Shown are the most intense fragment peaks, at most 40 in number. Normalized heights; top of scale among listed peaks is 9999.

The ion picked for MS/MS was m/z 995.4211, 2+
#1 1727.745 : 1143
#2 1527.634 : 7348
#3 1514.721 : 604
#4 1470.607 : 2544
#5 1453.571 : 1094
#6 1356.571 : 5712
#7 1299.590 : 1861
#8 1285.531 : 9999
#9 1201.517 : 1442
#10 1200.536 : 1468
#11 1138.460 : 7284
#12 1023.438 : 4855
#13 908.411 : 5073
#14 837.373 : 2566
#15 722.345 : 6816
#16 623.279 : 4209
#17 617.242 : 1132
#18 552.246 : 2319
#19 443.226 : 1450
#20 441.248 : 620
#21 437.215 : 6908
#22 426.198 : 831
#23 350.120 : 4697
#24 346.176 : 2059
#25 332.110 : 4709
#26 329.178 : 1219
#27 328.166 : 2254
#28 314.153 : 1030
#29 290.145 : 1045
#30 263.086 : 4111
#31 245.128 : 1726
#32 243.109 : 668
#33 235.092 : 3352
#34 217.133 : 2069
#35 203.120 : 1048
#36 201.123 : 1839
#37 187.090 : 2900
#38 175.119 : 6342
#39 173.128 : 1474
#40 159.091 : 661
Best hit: MMSLGNAFDDADVADFDR
Assignment confidence: 99%
Modifications: none
Chemical formula: C83H124N22O31S2
Calculated monoisotopic mass: 1988.8244 Da
Precursor mass error: +1.6 ppm
Matched intensity: 80%
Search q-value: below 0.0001
Source protein: DNA ligase (ligA, Q5LST6)
Neutral mass: 1988.828 Da
Interpreted peaks: 173.128 int SL-CO, 175.119 y1, 201.123 int SL, 235.092 a2, 243.109 int GNA, 263.086 b2, 290.145 y2, 332.110 b3-H2O, 350.120 b3, 437.215 y3, 552.246 y4, 617.242 b6-NH3, 623.279 y5, 722.345 y6, 837.373 y7, 908.411 y8, 1023.438 y9, 1138.460 y10, 1285.531 y11, 1356.571 y12, 1470.607 y13, 1527.634 y14, 1727.745 y16

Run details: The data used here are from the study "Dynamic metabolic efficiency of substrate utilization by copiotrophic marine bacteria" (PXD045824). Species in the dataset: Alteromonas macleodii and Ruegeria pomeroyi DSS-3. Recorded for this sample: strain: DSS-3; material: cells; medium: acetate. The enzyme used for digestion was trypsin. Run on Orbitrap Fusion.